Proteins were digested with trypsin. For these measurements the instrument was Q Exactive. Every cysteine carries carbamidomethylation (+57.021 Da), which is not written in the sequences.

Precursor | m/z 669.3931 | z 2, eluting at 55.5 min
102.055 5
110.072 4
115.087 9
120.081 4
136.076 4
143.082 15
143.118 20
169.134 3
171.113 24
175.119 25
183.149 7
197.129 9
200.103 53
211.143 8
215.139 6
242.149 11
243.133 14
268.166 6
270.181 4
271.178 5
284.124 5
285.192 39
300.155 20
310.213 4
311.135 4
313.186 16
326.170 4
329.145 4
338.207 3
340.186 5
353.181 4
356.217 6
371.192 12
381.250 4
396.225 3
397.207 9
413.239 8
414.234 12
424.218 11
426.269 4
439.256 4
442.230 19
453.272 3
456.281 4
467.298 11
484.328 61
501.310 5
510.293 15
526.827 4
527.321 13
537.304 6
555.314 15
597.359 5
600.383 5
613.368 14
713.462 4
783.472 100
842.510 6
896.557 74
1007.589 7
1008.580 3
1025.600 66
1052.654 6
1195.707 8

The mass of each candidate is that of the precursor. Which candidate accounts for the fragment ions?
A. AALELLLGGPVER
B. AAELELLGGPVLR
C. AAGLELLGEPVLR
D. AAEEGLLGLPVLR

Answer: C
Compare the matched b and y ions: 3 for A, 4 for B, 12 for C and 4 for D.

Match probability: 99%
What each peak is: 102.055 -> immonium E, 115.087 -> a2, 143.082 -> b2, 143.118 -> internal GL-CO, 169.134 -> internal PV-CO, 171.113 -> internal GL, 175.119 -> y1, 197.129 -> internal PV, 200.103 -> b3, 215.139 -> internal LE-CO, 242.149 -> internal AGL, 243.133 -> internal LE, 271.178 -> y2-NH3, 284.124 -> internal GEP, 285.192 -> a4, 300.155 -> internal GLE, 310.213 -> internal PVL, 313.186 -> b4, 326.170 -> internal EPV, 338.207 -> internal LEL-H2O, 356.217 -> internal LEL, 371.192 -> internal AGLE, 397.207 -> internal LGEP, 413.239 -> internal GLEL, 414.234 -> a5, 424.218 -> b5-H2O, 439.256 -> internal EPVL, 442.230 -> b5, 467.298 -> y4-NH3, 484.328 -> y4, 527.321 -> a6, 537.304 -> b6-H2O, 555.314 -> b6, 613.368 -> y5, 783.472 -> y7, 896.557 -> y8, 1007.589 -> y9-H2O, 1008.580 -> y9-NH3, 1025.600 -> y9, 1195.707 -> y11